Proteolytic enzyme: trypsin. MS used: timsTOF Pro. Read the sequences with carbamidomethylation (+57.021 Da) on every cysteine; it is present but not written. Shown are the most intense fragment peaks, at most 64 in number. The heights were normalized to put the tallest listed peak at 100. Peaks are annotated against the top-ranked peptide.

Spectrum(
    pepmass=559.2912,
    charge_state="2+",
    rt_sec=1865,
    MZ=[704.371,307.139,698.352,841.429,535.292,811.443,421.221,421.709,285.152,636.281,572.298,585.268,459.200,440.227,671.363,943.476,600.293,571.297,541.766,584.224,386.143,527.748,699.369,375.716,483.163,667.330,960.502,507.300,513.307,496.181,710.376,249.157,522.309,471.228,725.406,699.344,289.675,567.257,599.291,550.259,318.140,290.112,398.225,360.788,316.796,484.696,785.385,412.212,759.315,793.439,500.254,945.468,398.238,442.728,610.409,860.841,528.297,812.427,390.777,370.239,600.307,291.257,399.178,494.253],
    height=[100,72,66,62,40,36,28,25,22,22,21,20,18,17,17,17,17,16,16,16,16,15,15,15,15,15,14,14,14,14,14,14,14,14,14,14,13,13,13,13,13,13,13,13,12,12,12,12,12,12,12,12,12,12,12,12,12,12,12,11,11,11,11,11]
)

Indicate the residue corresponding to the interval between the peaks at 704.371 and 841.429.
The spacing comes out at 137.058. That corresponds to histidine (H), residue mass 137.059.

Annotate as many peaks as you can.
307.139: y2 +CK
704.371: y6
841.429: y7 +H
421.221: y7^2
471.228: b4
599.291: b5 +Q
698.352: b6 +V
811.443: b7 +L
290.112: y2-17
793.439: b7-18
249.157: a2
571.297: a5
285.152: internal GQV
398.238: internal GQVL

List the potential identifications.
LYHGQVLCK
Match probability: 0.99